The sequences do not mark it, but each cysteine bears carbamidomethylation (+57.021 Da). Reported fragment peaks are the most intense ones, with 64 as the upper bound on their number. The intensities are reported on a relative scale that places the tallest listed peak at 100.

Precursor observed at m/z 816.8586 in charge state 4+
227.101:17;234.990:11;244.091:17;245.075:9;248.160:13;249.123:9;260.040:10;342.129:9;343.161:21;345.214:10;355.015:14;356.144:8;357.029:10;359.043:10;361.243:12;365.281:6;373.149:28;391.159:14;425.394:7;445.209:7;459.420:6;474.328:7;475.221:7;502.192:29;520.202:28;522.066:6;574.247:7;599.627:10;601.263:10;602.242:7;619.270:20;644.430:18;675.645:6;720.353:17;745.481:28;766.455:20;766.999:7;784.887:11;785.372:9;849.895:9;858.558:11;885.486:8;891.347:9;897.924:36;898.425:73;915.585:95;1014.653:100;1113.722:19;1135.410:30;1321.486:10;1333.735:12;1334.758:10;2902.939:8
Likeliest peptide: MTLEDDADEDWFPEEPFEAFKEMRER at M+2
Est. probability: 0.90
Competing matches: none found
Chemical formula: C143H204N34O50S2 | Matched intensity: 21% | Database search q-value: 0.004
Interpreted peaks: y5 (720.353); y12^2 (784.887); y14^2 +PE (897.924); b4 (475.221); b8 (891.347); b10 +ED (1135.410); b11 +W (1321.486); y14^2 M+1 (898.425)

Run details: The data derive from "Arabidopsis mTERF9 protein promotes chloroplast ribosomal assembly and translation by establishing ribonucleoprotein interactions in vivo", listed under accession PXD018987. Species sampled: Arabidopsis thaliana. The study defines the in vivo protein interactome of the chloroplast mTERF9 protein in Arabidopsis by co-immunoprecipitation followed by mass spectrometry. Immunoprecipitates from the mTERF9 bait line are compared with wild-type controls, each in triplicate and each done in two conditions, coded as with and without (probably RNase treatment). The proteins had been digested by trypsin. Spectrometer: Q Exactive.